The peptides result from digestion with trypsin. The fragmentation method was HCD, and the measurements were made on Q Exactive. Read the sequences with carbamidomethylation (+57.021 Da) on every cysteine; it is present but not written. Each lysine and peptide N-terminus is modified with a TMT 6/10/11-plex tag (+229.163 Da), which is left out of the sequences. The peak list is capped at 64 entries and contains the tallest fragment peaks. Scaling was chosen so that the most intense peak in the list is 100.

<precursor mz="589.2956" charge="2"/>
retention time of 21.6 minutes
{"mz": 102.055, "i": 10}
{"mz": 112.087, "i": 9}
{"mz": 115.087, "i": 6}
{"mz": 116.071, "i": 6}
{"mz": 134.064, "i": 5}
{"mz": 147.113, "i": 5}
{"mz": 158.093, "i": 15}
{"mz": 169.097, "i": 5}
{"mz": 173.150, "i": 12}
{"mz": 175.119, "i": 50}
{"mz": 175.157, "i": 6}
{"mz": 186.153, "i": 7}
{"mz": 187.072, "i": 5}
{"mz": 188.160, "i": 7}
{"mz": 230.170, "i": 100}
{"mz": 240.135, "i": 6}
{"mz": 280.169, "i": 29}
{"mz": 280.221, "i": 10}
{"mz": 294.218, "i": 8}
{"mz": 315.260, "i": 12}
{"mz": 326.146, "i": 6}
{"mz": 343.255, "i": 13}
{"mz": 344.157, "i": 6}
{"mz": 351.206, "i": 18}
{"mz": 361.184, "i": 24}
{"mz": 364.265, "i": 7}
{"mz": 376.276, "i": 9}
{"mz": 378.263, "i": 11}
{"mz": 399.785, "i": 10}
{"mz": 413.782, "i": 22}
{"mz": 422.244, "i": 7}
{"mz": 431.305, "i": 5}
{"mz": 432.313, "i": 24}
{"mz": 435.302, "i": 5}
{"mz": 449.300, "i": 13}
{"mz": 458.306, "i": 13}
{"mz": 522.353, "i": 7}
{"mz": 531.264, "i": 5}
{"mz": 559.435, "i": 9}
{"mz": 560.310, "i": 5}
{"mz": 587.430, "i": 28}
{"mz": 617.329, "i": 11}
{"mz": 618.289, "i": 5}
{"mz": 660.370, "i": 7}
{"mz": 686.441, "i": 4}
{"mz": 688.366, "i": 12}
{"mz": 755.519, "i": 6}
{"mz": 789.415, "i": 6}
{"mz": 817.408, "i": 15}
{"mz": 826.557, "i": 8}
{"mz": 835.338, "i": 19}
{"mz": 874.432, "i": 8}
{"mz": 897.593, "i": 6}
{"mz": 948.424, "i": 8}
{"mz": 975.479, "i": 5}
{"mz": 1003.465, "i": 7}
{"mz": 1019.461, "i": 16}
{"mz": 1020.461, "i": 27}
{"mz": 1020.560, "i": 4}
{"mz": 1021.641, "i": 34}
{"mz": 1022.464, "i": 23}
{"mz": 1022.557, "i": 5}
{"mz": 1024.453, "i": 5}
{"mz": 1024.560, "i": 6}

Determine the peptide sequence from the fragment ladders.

Neutral precursor mass: 1176.577 Da, from m/z 589.2956 at charge 2+.

Take water plus a proton (19.018) as the start and read the y series from the C-terminus:
y1 175.119: +156.101 = R
y ion 361.184: +186.065 = a gap, perhaps W, or A + D, or E + G
y ion 618.289: +257.105 = a gap, perhaps A + W, or E + Q
y ion 835.338: +217.049 = a gap, perhaps C(+57.02) + G
Step from the final y ion to the whole peptide (MH+): 342.25 = L/I with the terminal +229.16

We read the b series from the N-terminus, starting from a proton (1.007):
b1 343.255: +342.248 = L/I with the terminal +229.16
b3 560.310: +217.055 = a gap, perhaps C(+57.02) + G
b4 617.329: +57.019 = G
b5 688.366: +71.037 = A
b6 817.408: +129.042 = E
b7 874.432: +57.024 = G
b8 1003.465: +129.033 = E
Subtracting water and the last b ion from MH+: 156.11 = R

What the steps support is L[217.055 Da]GAEGER; they leave the rest open. Read L as L or I.

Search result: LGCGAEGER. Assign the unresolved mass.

- GC(+57.02): calculated 217.052, observed 217.055
Calculated mass 1176.576 Da; observed 1176.577 Da.

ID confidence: almost certain
Peak assignments: immonium E = 102.055, immonium R-NH3 = 112.087, y1-NH3 = 158.093, y1 = 175.119, intact tag = 230.170, a1 = 315.260, b1 = 343.255, y3-NH3 = 344.157, y3 = 361.184, b3 = 560.310, b4 = 617.329, y6 = 618.289, a5 = 660.370, b5 = 688.366, a6 = 789.415, b6 = 817.408, y8 = 835.338, b7 = 874.432, a8 = 975.479, b8 = 1003.465